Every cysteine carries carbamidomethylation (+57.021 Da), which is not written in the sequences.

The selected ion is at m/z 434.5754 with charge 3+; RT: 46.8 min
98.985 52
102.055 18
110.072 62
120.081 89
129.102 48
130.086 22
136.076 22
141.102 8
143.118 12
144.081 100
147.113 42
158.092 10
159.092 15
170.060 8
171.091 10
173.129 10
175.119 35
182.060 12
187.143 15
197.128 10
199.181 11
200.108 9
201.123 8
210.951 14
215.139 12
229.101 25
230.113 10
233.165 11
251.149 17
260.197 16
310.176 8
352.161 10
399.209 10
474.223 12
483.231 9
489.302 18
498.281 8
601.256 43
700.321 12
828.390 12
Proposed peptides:
* DRDVDVLSAALK, 90%
PTMs: none
Formula: C55H96N16O20
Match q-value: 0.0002
Source protein: Mitochondrial potassium channel (CCDC51, Q96ER9)
Species: Homo sapiens
Residues the ladder does not order: D1-D5, S8-A10
Peak assignments: 147.113 = y1, 260.197 = y2, 489.302 = y5, 601.256 = b5, 700.321 = b6, 129.102 = y1-H2O, 130.086 = y1-NH3

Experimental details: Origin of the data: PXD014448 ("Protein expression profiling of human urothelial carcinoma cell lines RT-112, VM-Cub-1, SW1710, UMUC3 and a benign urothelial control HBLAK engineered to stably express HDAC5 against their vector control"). The specimen is from Homo sapiens. The sample: strain: HBLAK; material: cultured cells; genotype: empty vector control; health: benign urothelial; medium: CnT-Prime epithelial culture medium. The protease used was trypsin. Instrument and fragmentation method: Q Exactive, HCD.